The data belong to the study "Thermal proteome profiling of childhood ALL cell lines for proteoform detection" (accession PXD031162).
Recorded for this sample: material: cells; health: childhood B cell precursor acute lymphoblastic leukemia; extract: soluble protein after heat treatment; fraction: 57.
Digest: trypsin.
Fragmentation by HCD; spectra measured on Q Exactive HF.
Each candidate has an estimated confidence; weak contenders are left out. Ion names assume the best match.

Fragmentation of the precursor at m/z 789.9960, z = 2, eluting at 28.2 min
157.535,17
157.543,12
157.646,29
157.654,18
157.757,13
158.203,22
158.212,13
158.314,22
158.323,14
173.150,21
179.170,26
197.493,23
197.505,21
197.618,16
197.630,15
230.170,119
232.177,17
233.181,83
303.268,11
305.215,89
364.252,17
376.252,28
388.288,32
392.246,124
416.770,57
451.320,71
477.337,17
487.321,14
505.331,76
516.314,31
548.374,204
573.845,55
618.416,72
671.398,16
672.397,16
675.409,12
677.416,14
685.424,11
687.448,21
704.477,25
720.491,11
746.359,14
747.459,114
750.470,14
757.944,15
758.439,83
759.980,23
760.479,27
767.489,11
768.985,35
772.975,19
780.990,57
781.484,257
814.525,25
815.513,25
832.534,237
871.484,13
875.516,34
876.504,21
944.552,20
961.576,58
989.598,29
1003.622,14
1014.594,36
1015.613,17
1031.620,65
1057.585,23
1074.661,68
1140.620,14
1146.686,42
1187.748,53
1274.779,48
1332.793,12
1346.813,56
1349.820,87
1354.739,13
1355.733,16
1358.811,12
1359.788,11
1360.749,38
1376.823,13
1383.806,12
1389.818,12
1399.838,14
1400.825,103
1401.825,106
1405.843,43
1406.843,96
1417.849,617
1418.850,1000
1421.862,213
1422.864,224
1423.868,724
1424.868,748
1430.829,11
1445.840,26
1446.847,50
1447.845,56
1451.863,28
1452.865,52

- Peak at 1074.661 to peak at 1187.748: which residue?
  Peak-to-peak difference 113.087; matches leucine or isoleucine (L/I), residue mass 113.084.

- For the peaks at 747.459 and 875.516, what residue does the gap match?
  Observed 128.057, residue mass 128.059, matched to glutamine (Q).

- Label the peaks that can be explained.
  451.320  y1 +K[TMTpro]
548.374  y2 +P
704.477  y3 +R
832.534  y4 +Q
416.770  y4 2+
961.576  y5 +E
1074.661  y6 +L
1187.748  y7 +L
392.246  b1 +[TMTpro]-S
505.331  b2 +L
618.416  b3 +L
747.459  b4 +E
875.516  b5 +Q
1031.620  b6 +R
516.314  b6 2+
687.448  y3-NH3
814.525  y4-H2O
815.513  y4-NH3
944.552  y5-NH3
487.321  b2-H2O
1014.594  b6-NH3
364.252  a1
477.337  a2
1003.622  a6
780.990  p-H2O 2+
781.484  p-NH3 2+
305.215  tag ion

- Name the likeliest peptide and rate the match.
  [TMTpro]-SLLEQRPK[TMTpro]
Estimated probability: 99%

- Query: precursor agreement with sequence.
  m/z (calc) = 789.9948; error = +1.5 ppm.

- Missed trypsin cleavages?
  None were missed.

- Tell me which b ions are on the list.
  b1, b2, b3, b4, b5 and b6.